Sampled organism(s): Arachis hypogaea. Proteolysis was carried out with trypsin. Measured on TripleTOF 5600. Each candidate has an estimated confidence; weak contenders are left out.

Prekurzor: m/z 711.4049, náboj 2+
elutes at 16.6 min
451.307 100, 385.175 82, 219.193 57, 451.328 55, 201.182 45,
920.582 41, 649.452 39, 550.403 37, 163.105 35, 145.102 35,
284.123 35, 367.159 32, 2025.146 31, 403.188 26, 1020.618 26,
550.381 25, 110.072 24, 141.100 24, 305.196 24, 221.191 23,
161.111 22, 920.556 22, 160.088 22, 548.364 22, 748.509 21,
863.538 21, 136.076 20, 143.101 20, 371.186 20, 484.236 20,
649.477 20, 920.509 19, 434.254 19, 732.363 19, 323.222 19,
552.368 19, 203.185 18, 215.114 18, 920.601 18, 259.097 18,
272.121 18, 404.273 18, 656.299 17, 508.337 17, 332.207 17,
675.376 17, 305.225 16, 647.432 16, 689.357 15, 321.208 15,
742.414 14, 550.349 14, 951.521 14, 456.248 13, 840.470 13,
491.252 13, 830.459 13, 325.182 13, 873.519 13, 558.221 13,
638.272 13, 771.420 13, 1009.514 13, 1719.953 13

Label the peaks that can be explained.
272.121,int(VGD)
284.123,b3-H2O
385.175,b4-H2O
403.188,b4
451.307,y1
484.236,b5-H2O
550.381,y2
649.452,y3
656.299,b7-H2O
748.509,y4
863.538,y5
920.582,y6

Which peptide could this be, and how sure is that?
DSVTVGDVVVK(+304.21)
Estimated probability: 99%